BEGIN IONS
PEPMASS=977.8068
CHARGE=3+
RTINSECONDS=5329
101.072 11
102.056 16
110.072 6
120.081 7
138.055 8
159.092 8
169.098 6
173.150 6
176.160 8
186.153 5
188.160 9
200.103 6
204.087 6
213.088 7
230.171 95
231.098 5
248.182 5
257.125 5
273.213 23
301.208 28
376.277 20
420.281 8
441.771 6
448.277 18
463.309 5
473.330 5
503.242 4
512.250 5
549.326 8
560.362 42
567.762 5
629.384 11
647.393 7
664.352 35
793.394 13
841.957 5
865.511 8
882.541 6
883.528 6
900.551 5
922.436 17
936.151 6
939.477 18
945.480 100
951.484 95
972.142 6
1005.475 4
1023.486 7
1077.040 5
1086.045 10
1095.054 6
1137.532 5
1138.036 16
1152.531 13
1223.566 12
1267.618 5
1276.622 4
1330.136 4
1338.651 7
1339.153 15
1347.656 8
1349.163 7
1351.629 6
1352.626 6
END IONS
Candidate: (tmt)-AFTDEETEAQAGQAS(ph)WPRSPSK(tmt)
Reliability: 0.75
Could also be: (tmt)-AFTDEETEAQAGQASWPRS(ph)PSK(tmt) 0.20
The fragments leave the site open.
Protein: Dystrophia myotonica WD repeat-containing protein (Dmwd, Q08274)
Location: 625-646
Taxon: Mus musculus
Peak labels, assuming the first:
230.17 → tag ion
560.36 → y3
664.35 → b4
301.21 → b1
273.21 → a1
376.28 → y1
448.28 → b2
922.44 → b6
102.06 → immonium E
1152.53 → b8
793.39 → b5
1223.57 → b9
101.07 → immonium Q
629.38 → y4-H2O
159.09 → immonium W
549.33 → b3
420.28 → a2
1023.49 → b7
647.39 → y4
120.08 → immonium F
883.53 → y6-NH3
1352.63 → b10 iso1
882.54 → y6-H2O
1351.63 → b10
441.77 → y6-H2O 2+
900.55 → y6
463.31 → y2
257.13 → int(QAG)
1137.53 → b19-H3PO4 2+

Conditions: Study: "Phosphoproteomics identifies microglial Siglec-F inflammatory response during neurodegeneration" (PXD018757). Sampled organism(s): Mus musculus. Sample conditions: method: TMT labelled, phosphopeptide enrichment, LC-MS/MS. Digestion of the proteins employed trypsin. The peptide ions were fragmented by HCD.